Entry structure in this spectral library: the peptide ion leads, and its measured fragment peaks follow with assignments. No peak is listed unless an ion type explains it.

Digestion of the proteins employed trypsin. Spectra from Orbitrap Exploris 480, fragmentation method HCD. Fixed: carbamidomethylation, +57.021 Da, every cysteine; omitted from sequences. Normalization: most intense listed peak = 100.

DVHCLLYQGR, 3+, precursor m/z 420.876
101.0708	6	imm Q
110.0711	10	imm H
136.0754	100	imm Y
158.0922	8	y1-17
175.1185	49	y1
187.1073	9	a2
232.1400	23	y2
262.1340	7	y4^2+
292.1276	5	int YQ
298.0948	5	int HC
342.1896	4	y3-18
343.1717	13	y3-17
352.1588	12	b3
360.1982	53	y3
484.1957	6	a4
506.2325	6	y4-17
512.1909	29	b4
523.2612	91	y4
625.2748	41	b5
636.3407	8	y5
710.3676	4	a6
738.3583	14	b6
Certainty: 99%

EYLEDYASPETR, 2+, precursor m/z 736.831
102.0551	10	a1
136.0756	38	imm Y
175.1187	63	y1
207.1122	16	int YA-28
215.1385	20	int LE-28
235.1072	20	int YA
243.1346	25	int LE
265.1182	75	a2
275.1032	17	b2-18
276.1678	22	y2
293.1129	71	b2
358.1618	23	int LED
388.1874	29	b3-18
406.1985	13	b3
502.2625	48	y4
589.2944	69	y5
632.2545	15	b5-18
660.3314	79	y6
823.3918	72	y7
938.4206	100	y8
1049.4622	13	y9-18
1067.4631	91	y9
1180.5472	52	y10
Certainty: 99%

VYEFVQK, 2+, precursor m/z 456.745
101.0708	9	imm Q
102.0548	15	imm E
120.0805	29	imm F
129.1021	36	y1-18
130.0860	13	y1-17
136.0754	100	imm Y
147.1126	23	y1
228.1334	7	int VQ
235.1435	69	a2
257.1609	10	y2-18
258.1436	17	y2-17
263.1385	15	b2
265.1172	6	int YE-28
275.1711	19	y2
277.1180	9	int EF
293.1129	12	int YE
374.2391	13	y3
376.1880	4	int EFV
440.1810	11	int YEF
521.3090	20	y4
539.2507	5	b4
632.3392	11	y5-18
650.3436	72	y5
813.4127	51	y6
Certainty: 99%

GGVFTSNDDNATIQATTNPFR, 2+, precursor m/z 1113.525
120.0806	23	imm F
175.1185	14	y1
186.1235	4	a3
214.1182	29	b3
249.1226	8	int FT
322.1873	4	y2
333.1916	8	a4
361.1861	7	b4
419.2394	59	y3
434.2391	8	a5
444.2228	7	b5-18
462.2339	12	b5
531.2567	7	b6-18
533.2803	23	y4
549.2664	4	b6
634.3300	23	y5
735.3772	46	y6
761.3103	4	b8-17
778.3340	4	b8
806.4144	57	y7
893.3600	4	b9
916.4623	5	y8-18
917.4532	7	y8-17
934.4724	100	y8
990.3845	4	b10-17
998.4572	4	y18-17^2+
1047.5577	41	y9
1060.4301	5	b11-18
1061.4214	10	b11-17
1078.4453	9	b11
1131.5870	4	y10-17
1148.6041	57	y10
1161.4785	4	b12-18
1162.4694	6	b12-17
1219.6416	25	y11
1274.5623	5	b13-18
1275.5579	6	b13-17
1333.6852	22	y12
1448.7108	22	y13
1563.7385	20	y14
1660.7552	4	y15-17
1677.7863	23	y15
1747.8000	6	y16-17
1764.8236	29	y16
1865.8660	14	y17
Certainty: 99%